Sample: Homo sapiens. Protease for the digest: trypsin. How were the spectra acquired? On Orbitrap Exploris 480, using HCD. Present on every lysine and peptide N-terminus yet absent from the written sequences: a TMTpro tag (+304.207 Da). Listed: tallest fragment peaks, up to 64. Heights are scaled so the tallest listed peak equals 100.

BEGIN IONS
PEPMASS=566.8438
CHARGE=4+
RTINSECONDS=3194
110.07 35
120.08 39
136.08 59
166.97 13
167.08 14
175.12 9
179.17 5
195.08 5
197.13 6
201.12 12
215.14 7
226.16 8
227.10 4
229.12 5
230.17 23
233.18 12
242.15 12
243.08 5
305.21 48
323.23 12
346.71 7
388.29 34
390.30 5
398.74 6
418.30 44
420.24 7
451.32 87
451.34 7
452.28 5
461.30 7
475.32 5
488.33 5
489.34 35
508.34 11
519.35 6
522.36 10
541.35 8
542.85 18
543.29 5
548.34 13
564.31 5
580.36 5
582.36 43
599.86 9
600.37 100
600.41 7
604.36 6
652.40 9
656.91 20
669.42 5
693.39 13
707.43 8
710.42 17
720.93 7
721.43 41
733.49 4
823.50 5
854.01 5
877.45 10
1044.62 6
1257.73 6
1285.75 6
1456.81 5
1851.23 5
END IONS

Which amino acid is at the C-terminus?
That is lysine (K).

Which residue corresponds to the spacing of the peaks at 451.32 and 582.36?
The gap equals 131.04 and corresponds to methionine (M), which has a residue mass of 131.04.

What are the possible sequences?
LAYKDLEIQMK (99%)

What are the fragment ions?
451.32 y1 | 226.16 y1^2 | 582.36 y2 | 710.42 y3 | 823.50 y4 | 418.30 b1 | 489.34 b2 | 652.40 b3 | 542.85 b4^2 | 600.37 b5^2 | 656.91 b6^2 | 721.43 b7^2 | 693.39 y3-NH3 | 390.30 a1 | 201.12 DL-CO internal | 229.12 DL internal | 242.15 IQ internal | 548.34 KD internal | 136.08 Imm-Y | 305.21 tag ion

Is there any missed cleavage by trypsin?
Cleavage was missed after K4, for a total of 1.

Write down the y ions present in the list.
y1, y2, y3 and y4.

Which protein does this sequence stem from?
ADP-ribosylation factor GTPase-activating protein 3 (ARFGAP3, Q9NP61), residues 277 to 287.

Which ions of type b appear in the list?
b1, b2, b3, b4, b5, b6 and b7.